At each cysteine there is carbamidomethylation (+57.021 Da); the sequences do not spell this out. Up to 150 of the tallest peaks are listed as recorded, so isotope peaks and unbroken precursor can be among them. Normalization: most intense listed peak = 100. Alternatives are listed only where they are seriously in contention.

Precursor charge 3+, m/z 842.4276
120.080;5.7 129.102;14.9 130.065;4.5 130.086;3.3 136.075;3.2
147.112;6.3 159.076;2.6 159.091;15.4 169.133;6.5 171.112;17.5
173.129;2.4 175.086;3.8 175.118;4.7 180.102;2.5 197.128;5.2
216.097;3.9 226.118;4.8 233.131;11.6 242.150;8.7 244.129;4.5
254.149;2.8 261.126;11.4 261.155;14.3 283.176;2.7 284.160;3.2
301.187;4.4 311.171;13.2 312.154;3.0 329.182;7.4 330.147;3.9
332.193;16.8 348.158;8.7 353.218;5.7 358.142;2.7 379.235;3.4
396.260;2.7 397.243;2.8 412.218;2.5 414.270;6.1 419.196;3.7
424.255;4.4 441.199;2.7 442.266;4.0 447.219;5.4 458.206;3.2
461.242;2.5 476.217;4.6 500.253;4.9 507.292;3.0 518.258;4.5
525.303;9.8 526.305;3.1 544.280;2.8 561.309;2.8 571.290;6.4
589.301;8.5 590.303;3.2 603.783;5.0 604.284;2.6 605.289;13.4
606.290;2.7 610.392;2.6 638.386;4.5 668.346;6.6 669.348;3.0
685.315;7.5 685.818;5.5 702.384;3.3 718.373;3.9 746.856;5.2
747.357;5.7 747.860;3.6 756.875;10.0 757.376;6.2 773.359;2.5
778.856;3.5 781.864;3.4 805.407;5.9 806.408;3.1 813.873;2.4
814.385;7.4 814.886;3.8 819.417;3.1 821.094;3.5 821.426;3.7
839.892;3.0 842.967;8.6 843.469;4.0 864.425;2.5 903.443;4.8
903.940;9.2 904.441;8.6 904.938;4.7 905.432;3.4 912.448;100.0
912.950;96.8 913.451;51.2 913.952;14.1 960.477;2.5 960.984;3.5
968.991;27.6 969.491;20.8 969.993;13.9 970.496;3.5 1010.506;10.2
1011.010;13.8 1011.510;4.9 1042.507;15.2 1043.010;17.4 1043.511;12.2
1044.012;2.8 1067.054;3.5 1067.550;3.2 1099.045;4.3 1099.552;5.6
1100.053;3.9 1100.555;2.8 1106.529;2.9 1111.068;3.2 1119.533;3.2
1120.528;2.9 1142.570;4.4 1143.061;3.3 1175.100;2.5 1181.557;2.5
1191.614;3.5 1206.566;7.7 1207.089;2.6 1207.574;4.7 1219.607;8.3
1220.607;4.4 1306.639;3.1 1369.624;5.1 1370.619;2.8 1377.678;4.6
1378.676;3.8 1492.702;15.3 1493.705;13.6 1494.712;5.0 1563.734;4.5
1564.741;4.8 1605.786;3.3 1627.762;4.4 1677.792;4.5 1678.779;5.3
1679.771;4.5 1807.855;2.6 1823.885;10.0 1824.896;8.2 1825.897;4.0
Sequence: LGASLM(+15.99)IPVDEFNRFTISADANK
Probability: 99%
Mods: oxidation on M6 | Chemical formula: C111H177N29O36S | Calculated monoisotopic mass: 2524.2632 Da | Precursor mass error: -0.9 ppm | Intensity explained: 73% | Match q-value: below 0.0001 | Order not shown by the fragments: L1-G2, P8-V9, F12-F15
What each peak is:
147.112: y_1
261.155: y_2
332.193: y_3
447.219: y_4
518.258: y_5
605.289: y_6
718.373: y_7
819.417: y_8
756.875: y_13^2+
1627.762: y_14
814.385: y_14^2+
1823.885: y_16
912.448: y_16^2+
968.991: y_17^2+
1042.507: y_18^2+
1099.045: y_19^2+
171.112: b_2
242.150: b_3
329.182: b_4
442.266: b_5
589.301: b_6
702.384: b_7
1142.570: b_11
129.102: y_1-H2O
130.086: y_1-NH3
244.129: y_2-NH3
1219.607: y_11-NH3
903.443: y_16-H2O^2+
903.940: y_16-NH3^2+
960.477: y_17-NH3^2+
1010.506: y_18-CH4SO^2+
1067.054: y_19-CH4SO^2+
311.171: b_4-H2O
424.255: b_5-H2O
525.303: b_6-CH4SO
571.290: b_6-H2O
638.386: b_7-CH4SO
301.187: a_4
414.270: a_5
561.309: a_6
821.094: p-CH4SO^3+
159.076: internal AS
169.133: internal PV-CO
197.128: internal PV
216.097: internal GAS
233.131: internal LM(+15.99)-CO
261.126: internal LM(+15.99)
312.154: internal PVD
330.147: internal SLM(+15.99)-H2O
348.158: internal SLM(+15.99)
419.196: internal ASLM(+15.99)
441.199: internal PVDE
461.242: internal SLM(+15.99)I
120.080: immonium F
526.305: b_6-CH4SO isotope
590.303: b_6 isotope
606.290: y_6 isotope
757.376: y_13^2+ isotope
814.886: y_14^2+ isotope
821.426: p-CH4SO^3+ isotope
904.441: y_16-NH3^2+ isotope
904.938: y_16-NH3^2+ 2nd isotope
905.432: y_16-NH3^2+ 3rd isotope
912.950: y_16^2+ isotope
913.451: y_16^2+ 2nd isotope
913.952: y_16^2+ 3rd isotope
960.984: y_17-NH3^2+ isotope
969.491: y_17^2+ isotope
969.993: y_17^2+ 2nd isotope
970.496: y_17^2+ 3rd isotope
1011.010: y_18-CH4SO^2+ isotope
1011.510: y_18-CH4SO^2+ 2nd isotope
1043.010: y_18^2+ isotope
1043.511: y_18^2+ 2nd isotope
1044.012: y_18^2+ 3rd isotope
1067.550: y_19-CH4SO^2+ isotope
1099.552: y_19^2+ isotope
1100.053: y_19^2+ 2nd isotope
1100.555: y_19^2+ 3rd isotope
1220.607: y_11-NH3 isotope
1824.896: y_16 isotope
1825.897: y_16 2nd isotope

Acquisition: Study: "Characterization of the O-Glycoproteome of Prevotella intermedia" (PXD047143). Origin (species): Prevotella intermedia ATCC 25611 = DSM 20706. Sample conditions: strain: ATCC 25611. Enzyme used for proteolysis: trypsin. Acquired on Orbitrap Fusion Lumos.